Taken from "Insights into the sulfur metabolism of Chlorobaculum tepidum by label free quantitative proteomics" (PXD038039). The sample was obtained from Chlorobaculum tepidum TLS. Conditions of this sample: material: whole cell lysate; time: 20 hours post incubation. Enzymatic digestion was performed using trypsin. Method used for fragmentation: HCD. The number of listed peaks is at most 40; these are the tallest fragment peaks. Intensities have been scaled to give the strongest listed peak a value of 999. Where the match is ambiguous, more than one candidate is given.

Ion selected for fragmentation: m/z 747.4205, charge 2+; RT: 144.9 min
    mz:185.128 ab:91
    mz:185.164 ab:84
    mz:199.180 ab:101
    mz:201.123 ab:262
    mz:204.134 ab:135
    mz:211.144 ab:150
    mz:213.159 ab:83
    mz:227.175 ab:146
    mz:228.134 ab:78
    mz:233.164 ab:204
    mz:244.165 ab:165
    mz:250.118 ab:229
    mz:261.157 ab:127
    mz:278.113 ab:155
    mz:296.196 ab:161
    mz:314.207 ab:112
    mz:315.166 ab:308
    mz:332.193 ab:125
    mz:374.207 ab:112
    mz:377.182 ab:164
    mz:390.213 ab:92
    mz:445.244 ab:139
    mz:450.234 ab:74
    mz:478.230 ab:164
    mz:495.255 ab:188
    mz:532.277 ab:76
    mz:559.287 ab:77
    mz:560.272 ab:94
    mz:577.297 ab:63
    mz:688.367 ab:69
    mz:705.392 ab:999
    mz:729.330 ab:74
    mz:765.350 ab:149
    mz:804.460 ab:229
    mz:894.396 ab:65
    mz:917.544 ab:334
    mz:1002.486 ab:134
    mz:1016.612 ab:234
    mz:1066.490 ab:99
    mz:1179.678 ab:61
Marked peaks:
185.164 internal VL-CO
201.123 b2
211.144 internal PL
213.159 internal VL
228.134 internal LN
250.118 internal NY-CO
261.157 y2
278.113 internal NY
315.166 b3
332.193 y3
374.207 internal PLY
377.182 internal NYV
445.244 internal PLYA
450.234 a4
478.230 b4
495.255 y4
559.287 b5-H2O
560.272 b5-NH3
577.297 b5
688.367 y6-NH3
705.392 y6
804.460 y7
917.544 y8
1016.612 y9
1179.678 y10
Assignment: SLNYVLVPLYANK
How sure: 99%
Modified residues: none
Molecular formula: C71H112N16O19
Mass error: -1.7 ppm
Bonds covered: 9 of 12